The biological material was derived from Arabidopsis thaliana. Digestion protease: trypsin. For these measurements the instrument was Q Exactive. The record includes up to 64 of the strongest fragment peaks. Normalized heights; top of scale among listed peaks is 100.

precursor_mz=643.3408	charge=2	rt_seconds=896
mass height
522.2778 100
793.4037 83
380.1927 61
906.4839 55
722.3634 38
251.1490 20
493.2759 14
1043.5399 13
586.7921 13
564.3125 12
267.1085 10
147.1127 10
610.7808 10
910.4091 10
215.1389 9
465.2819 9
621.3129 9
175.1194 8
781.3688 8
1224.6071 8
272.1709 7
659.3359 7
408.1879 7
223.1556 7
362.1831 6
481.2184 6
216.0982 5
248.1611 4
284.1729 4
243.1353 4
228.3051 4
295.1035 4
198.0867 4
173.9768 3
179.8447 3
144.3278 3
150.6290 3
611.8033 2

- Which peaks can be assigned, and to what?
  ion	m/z
y1	147.1127
y2	248.1611
y6	621.3129
y7	722.3634
y8	793.4037
y9	906.4839
y10	1043.5399
y10^2	522.2778
y11^2	586.7921
b2	243.1353
b3	380.1927
b4	493.2759
b5	564.3125
b3-H2O	362.1831
a2	215.1389
a4	465.2819
int. NT-H2O	198.0867
int. NT	216.0982
int. HL-CO	223.1556
int. HL	251.1490
int. EH	267.1085

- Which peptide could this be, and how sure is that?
  IEHLATSTANTK, 99%

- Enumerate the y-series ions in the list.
  y1, y2, y6, y7, y8, y9, y10 and y11.